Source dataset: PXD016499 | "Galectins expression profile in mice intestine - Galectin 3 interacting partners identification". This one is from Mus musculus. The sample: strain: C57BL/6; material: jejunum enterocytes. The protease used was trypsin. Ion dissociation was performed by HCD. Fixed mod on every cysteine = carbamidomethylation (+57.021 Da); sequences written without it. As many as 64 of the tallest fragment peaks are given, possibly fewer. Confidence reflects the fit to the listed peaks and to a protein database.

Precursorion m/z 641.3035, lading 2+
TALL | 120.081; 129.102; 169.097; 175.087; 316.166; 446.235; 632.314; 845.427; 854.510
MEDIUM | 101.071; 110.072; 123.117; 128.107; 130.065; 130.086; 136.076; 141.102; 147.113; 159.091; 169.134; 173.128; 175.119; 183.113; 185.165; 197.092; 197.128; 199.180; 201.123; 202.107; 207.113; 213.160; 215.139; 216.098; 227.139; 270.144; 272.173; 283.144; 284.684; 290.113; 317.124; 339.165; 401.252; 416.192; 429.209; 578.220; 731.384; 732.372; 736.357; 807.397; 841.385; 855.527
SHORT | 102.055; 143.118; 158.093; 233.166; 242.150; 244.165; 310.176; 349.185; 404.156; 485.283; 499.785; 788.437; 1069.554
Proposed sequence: FSW[Oxidation]NVWPSSR, probability 70%
Precursor neutral mass: 1280.592 Da
Marked peaks: [(175.119, "y1"), (349.185, "y3"), (446.235, "y4"), (632.314, "y5"), (731.384, "y6"), (845.427, "y7"), (158.093, "y1-NH3"), (429.209, "y4-NH3"), (207.113, "a2"), (404.156, "int SW[Oxidation]N"), (416.192, "int W[Oxidation]NV"), (120.081, "immonium F"), (159.091, "immonium W")]